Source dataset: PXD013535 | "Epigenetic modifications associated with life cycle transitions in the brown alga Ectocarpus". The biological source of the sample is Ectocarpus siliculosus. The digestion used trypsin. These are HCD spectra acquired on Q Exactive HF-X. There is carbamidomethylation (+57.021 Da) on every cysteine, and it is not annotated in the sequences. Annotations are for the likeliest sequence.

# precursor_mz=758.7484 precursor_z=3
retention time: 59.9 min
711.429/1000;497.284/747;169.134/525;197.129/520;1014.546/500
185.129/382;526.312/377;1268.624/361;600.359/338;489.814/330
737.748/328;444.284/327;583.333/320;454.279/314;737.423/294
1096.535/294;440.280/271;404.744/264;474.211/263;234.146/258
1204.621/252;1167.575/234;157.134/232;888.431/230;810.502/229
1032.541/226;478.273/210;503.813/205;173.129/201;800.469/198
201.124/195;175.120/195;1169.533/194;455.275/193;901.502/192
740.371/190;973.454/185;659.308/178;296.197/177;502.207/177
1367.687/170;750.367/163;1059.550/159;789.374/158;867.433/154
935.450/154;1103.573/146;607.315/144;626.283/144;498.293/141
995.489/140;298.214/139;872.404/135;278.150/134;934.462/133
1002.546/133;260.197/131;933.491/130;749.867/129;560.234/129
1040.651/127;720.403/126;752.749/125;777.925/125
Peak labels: 260.197 (y2 +IK) | 478.273 (y4 +SM) | 607.315 (y5 +E) | 720.403 (y6 +L) | 867.433 (y7 +M(+15.99)) | 995.489 (y8 +Q) | 1096.535 (y9 +T) | 1167.575 (y10 +A) | 1268.624 (y11 +T) | 1367.687 (y12 +V) | 455.275 (b4) | 526.312 (b5 +A) | 583.333 (b6 +G) | 711.429 (b7 +K) | 404.744 (b8 2+ +P) | 454.279 (b9 2+ +V) | 503.813 (b10 2+ +V) | 777.925 (b15 2+) | 1032.541 (y9-CH4SO) | 1103.573 (y10-CH4SO) | 1204.621 (y11-CH4SO) | 933.491 (b18-H2O 2+) | 752.749 (parent-H2O 3+) | 296.197 (int PVV)
Assignment: RANIAGKPVVTATQM(+15.99)LESMIK
Assignment confidence: firm, 99%
Competing matches: n/a
Mods: oxidation on M15 | Precursor error: -0.1 ppm | Protein: Pyruvate kinase (Esi_0349_0012, D7FYR2) | Location: 289-309 | Species: Ectocarpus siliculosus | Precursor neutral mass: 2273.223 Da